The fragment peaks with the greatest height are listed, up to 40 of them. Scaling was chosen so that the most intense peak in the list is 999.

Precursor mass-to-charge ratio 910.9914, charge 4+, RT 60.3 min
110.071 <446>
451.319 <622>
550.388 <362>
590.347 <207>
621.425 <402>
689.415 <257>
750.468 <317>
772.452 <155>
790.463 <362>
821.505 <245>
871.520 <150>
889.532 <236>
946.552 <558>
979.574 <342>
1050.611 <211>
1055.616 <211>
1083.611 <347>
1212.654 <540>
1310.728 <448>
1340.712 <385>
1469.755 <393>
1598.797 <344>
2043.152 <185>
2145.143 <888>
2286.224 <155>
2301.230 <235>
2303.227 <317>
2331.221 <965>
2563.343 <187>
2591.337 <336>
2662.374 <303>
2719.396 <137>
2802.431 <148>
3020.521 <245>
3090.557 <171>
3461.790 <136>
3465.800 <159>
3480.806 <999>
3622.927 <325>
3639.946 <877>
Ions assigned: 451.32 -> y_1 +K(+304.21) | 550.39 -> y_2 +V | 621.43 -> y_3 +A | 750.47 -> y_4 +E | 821.51 -> y_5 +A | 979.57 -> y_7 +GT | 1050.61 -> y_8 +A | 1310.73 -> y_10 +PY | 2043.15 -> y_14 | 2301.23 -> y_16 +EE | 590.35 -> b_3 +(+304.21)-GVE | 689.42 -> b_4 +V | 790.46 -> b_5 +T | 889.53 -> b_6 +V | 946.55 -> b_7 +G | 1083.61 -> b_8 +H | 1212.65 -> b_9 +E | 1340.71 -> b_10 +Q | 1469.76 -> b_11 +E | 1598.80 -> b_12 +E | 2145.14 -> b_15 +GGK(+304.21) | 2331.22 -> b_16 +W | 2591.34 -> b_18 +PY | 2662.37 -> b_19 +A | 2719.40 -> b_20 +G | 3020.52 -> b_23 +TAE | 772.45 -> b_5-H2O | 871.52 -> b_6-H2O | 2802.43 -> b_21-H2O | 1055.62 -> a_8 | 2303.23 -> a_16 | 2563.34 -> a_18 | 110.07 -> immonium H
Leading candidate: (+304.21)-GVEVTVGHEQEEGGK(+304.21)WPYAGTAEAVK(+304.21) - 0.99
Modified residues: a TMTpro tag on the N-terminus, a TMTpro tag on K15 and a TMTpro tag on K26; Chemical formula: C144[13C]21H257N35[15N]6O50; Calculated monoisotopic mass: 3639.9355 Da; Precursor error: +0.3 ppm; Intensity explained: 80%; Bond coverage: 20 of 25; Observed mass: 3639.936 Da; Order not shown by the fragments: G1-E3, G13-K15, P17-Y18

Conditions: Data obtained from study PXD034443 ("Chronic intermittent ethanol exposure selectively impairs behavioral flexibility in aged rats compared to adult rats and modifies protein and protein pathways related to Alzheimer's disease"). Species of origin: Rattus norvegicus. The sample: material: hippocampus; time: aged (70 weeks old at start); tmt mix: ethanol gavage and water gavage rats; fraction: 23. Enzymatic digestion was performed using trypsin. Measured on Q Exactive HF.